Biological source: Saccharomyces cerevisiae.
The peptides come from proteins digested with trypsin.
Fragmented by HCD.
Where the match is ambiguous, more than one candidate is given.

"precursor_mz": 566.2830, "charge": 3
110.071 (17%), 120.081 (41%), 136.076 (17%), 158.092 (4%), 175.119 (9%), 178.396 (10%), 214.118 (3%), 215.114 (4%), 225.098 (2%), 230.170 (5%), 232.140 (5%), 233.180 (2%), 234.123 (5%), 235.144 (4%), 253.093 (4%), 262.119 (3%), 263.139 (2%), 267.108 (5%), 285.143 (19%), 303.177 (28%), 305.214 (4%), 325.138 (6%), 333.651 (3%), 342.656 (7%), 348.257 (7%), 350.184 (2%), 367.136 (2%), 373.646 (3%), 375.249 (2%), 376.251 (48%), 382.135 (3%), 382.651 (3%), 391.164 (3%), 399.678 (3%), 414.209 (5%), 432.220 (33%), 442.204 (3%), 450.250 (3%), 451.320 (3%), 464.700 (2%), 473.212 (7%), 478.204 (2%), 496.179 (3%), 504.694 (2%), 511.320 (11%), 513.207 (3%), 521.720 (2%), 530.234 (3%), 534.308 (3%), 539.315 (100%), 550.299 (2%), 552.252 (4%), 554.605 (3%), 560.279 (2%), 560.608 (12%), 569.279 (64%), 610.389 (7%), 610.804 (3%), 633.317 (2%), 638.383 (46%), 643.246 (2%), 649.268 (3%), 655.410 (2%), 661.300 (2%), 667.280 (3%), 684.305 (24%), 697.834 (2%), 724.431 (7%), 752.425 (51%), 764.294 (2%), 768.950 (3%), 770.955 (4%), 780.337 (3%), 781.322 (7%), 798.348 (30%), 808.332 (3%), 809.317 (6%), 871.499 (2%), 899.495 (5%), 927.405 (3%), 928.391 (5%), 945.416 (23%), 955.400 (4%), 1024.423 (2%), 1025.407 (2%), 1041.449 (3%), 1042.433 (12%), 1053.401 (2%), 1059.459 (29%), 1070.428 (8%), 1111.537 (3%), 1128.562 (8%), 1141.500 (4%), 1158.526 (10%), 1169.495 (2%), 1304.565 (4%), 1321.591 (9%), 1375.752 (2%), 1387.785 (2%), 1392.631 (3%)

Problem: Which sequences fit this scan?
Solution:
  [+304.2071]-AYVNFNDHEAGR, confident, 99%

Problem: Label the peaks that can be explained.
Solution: [(175.119, "y1"), (232.140, "y2"), (303.177, "y3"), (432.220, "y4"), (569.279, "y5"), (285.143, "y5^2"), (684.305, "y6"), (342.656, "y6^2"), (798.348, "y7"), (399.678, "y7^2"), (945.416, "y8"), (473.212, "y8^2"), (1059.459, "y9"), (530.234, "y9^2"), (1158.526, "y10"), (1321.591, "y11"), (661.300, "y11^2"), (376.251, "b1"), (539.315, "b2"), (638.383, "b3"), (752.425, "b4"), (899.495, "b5"), (1128.562, "b7"), (633.317, "b8^2"), (697.834, "b9^2"), (158.092, "y1-NH3"), (215.114, "y2-NH3"), (414.209, "y4-H2O"), (552.252, "y5-NH3"), (667.280, "y6-NH3"), (333.651, "y6-H2O^2"), (780.337, "y7-H2O"), (781.322, "y7-NH3"), (391.164, "y7-NH3^2"), (927.405, "y8-H2O"), (928.391, "y8-NH3"), (464.700, "y8-NH3^2"), (1041.449, "y9-H2O"), (1042.433, "y9-NH3"), (521.720, "y9-NH3^2"), (1141.500, "y10-NH3"), (1304.565, "y11-NH3"), (1111.537, "b7-NH3"), (348.257, "a1"), (511.320, "a2"), (610.389, "a3"), (724.431, "a4"), (871.499, "a5"), (560.279, "p-H2O^3"), (560.608, "p-NH3^3"), (214.118, "internal-VN"), (225.098, "internal-DH-CO"), (234.123, "internal-NF-CO"), (235.144, "internal-YV-CO"), (253.093, "internal-DH"), (262.119, "internal-NF"), (263.139, "internal-YV"), (267.108, "internal-HE"), (367.136, "internal-NDH"), (382.135, "internal-DHE"), (496.179, "internal-NDHE"), (110.071, "immonium H"), (120.081, "immonium F"), (136.076, "immonium Y"), (305.214, "intact tag")]